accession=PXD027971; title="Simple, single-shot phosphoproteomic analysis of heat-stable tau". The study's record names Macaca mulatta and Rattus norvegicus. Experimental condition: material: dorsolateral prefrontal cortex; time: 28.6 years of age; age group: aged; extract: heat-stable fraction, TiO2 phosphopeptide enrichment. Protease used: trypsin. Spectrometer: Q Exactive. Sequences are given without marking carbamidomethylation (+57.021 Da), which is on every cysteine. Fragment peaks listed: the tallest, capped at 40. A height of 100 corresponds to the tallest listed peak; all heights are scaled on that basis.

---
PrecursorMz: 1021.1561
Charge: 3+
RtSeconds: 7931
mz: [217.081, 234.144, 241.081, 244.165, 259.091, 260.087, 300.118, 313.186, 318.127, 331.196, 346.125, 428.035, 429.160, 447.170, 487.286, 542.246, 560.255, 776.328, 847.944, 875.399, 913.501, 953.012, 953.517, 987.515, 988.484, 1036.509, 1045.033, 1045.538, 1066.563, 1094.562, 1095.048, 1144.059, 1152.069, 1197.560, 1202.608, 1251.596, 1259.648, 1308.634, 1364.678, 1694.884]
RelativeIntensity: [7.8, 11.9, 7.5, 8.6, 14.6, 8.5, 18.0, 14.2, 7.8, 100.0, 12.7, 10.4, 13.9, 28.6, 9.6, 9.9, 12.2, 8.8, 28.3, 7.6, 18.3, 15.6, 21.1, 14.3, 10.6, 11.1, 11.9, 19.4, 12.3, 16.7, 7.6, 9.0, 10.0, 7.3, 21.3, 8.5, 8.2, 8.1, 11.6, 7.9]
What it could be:
1. TSEELTDVDS[Phospho]PLPHYRVEPSLEGVPSK (confident, 99%)
Modifications: phosphorylation on S10; Molecular formula: C130H206N33O50P; Theoretical neutral mass: 3060.4329 Da; Error: +4.4 ppm; Intensity explained: 83%; Bonds covered: 12 of 26; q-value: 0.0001; Observed mass: 3060.446 Da; Stretches of unproven order: T1-E3, T6-D7, P11-L12, P13-E18, P19-E22, G23-V24, S26-K27
Fragment ions: 234.144: y2+, 331.196: y3+, 487.286: y5+, 913.501: y9+, 1694.884: y15+, 847.944: y15++, 953.012: y17++, 1036.509: y18++, 1251.596: y22++, 318.127: b3+, 447.170: b4+, 560.255: b5+, 776.328: b7+, 875.399: b8+, 313.186: y3-H2O+, 987.515: y18-H3PO4++, 1045.033: y19-H3PO4++, 1094.562: y20-H3PO4++, 1202.608: y22-H3PO4++, 300.118: b3-H2O+, 429.160: b4-H2O+, 542.246: b5-H2O+, 988.484: prec-H3PO4+++, 217.081: int SE, 241.081: int EE-H2O, 259.091: int EE, 346.125: int SEE, 953.517: y17++ iso1, 1045.538: y19-H3PO4++ iso1